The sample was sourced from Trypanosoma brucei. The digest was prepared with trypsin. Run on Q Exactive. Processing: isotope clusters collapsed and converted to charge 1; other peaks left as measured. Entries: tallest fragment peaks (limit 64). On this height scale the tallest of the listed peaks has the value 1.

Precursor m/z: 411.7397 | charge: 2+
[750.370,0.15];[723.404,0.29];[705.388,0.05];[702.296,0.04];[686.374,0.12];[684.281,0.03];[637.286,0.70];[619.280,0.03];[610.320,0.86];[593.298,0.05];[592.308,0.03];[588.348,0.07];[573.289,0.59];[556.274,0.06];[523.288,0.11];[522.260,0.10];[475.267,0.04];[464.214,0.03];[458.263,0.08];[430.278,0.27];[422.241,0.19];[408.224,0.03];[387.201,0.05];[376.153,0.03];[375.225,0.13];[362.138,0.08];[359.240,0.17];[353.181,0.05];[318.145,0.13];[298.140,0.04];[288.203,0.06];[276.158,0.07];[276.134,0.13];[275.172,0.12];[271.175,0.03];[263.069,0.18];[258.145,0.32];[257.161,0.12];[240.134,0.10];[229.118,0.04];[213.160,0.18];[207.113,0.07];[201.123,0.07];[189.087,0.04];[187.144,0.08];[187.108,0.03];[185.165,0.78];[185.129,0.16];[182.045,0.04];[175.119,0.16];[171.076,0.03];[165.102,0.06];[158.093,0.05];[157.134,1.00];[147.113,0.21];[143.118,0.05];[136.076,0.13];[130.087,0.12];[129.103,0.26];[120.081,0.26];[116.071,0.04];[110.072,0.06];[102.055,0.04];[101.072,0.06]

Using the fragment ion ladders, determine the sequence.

A precursor at m/z 411.7397 with charge 2+ means a neutral mass of 821.465 Da.

y series, reading in from the C-terminus, initial value water plus a proton (19.018):
y1 147.113: +128.095 = K
y2 275.172: +128.059 = Q
y3 422.241: +147.069 = F
y4 523.288: +101.047 = T
y5 610.320: +87.032 = S
y6 723.404: +113.084 = L/I
How far from the last y ion to MH+? 99.07 = V

Match: VLSTFQK, calculated mass 821.465 Da. Note that the steps do not separate L from I.

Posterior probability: 99%
Fragment assignments:
147.113	y1 +K
275.172	y2 +Q
422.241	y3 +F
523.288	y4 +T
610.320	y5 +S
723.404	y6 +L
213.160	b2 +VL
129.103	y1-18
130.087	y1-17
257.161	y2-18
258.145	y2-17
592.308	y5-18
593.298	y5-17
705.388	y6-18
185.165	a2
464.214	internal-STFQ
101.072	Imm-Q
120.081	Imm-F